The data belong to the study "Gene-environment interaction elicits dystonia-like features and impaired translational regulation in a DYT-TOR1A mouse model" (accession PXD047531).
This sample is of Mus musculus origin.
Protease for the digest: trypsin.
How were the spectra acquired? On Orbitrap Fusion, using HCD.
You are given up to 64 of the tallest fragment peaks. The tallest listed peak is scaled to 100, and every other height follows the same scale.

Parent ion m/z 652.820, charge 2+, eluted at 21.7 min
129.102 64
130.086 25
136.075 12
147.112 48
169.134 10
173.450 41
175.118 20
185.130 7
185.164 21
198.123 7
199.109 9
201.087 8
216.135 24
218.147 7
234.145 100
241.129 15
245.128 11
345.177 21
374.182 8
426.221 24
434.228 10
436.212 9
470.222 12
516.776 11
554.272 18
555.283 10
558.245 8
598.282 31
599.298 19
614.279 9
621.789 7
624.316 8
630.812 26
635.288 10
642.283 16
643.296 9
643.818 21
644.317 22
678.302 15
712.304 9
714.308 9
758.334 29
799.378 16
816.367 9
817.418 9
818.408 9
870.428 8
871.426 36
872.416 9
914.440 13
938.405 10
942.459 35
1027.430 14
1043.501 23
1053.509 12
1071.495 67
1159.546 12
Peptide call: (+42.01)-TEERAELAESK, probable, 85%
Mods: acetylation on the N-terminus; Elemental formula: C53H89N15O23; Calculated monoisotopic mass: 1303.6256 Da; Cleavages seen: 7 of 10; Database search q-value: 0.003; Organism: Mus musculus; Observed mass: 1303.625 Da
Peaks accounted for: 234.145 = y2, 1071.495 = b9, 129.102 = y1-18, 147.112 = y1, 871.426 = b7, 942.459 = b8, 758.334 = b6, 130.086 = y1-17, 216.135 = y2-18, 1043.501 = a9, 644.317 = precursor-17^2, 345.177 = y3-18, 643.818 = precursor-18^2, 516.776 = y9^2, 434.228 = y4, 436.212 = b7^2, 558.245 = b4, 201.087 = internal AE, 185.130 = internal LA